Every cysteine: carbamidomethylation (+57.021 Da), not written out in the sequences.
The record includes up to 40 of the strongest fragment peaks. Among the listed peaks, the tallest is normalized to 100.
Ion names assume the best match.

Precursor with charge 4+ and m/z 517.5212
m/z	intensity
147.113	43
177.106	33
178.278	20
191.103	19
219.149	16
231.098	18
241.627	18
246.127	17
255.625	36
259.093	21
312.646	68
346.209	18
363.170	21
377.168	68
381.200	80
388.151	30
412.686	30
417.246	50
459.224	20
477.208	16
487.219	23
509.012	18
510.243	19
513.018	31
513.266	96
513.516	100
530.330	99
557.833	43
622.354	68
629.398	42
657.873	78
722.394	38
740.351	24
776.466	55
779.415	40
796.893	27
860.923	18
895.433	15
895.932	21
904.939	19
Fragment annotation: y1 +K (147.113), y10(2+) (557.833), y11(2+) +E (622.354), y12(2+) +A (657.873), y13(2+) +E (722.394), y14(2+) +N (779.415), b3 +RSH (381.200), b3(2+) (191.103), b4 +E (510.243), b4(2+) (255.625), b5(2+) +N (312.646), b6(2+) +E (377.168), b7(2+) +A (412.686), b8(2+) +E (477.208), b13(2+) (740.351), b14(2+) +I (796.893), b15(2+) +Q (860.923), b16-H2O(2+) (895.433), b16-NH3(2+) (895.932), p-H2O(4+) (513.018), p-NH3(4+) (513.266), p-NH3(4+) 13C (513.516)
Shortlist: {"RSHENEAEALRGEIQSLK": "confident, 99%"}
Calculated mass: 2066.0505 Da
Intensity explained: 64%
Bonds covered: 10 of 17
Residues the ladder does not order: R1-H3, A9-E13, S16-L17
Probably mixed in: EEFVLAAQK, charge 2, m/z 517.78; its peaks: b2 (259.093), y3 (346.209), y4 (417.246), y5 (530.330), y6 (629.398), y7 (776.466)

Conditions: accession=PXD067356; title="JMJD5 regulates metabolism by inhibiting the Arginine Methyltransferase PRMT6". Species in the dataset: Homo sapiens and Mus musculus. The sample: genotype: JMJD5 catalytically dead mutant. The sample was digested using trypsin. Fragmentation by HCD; spectra measured on Orbitrap Fusion Lumos.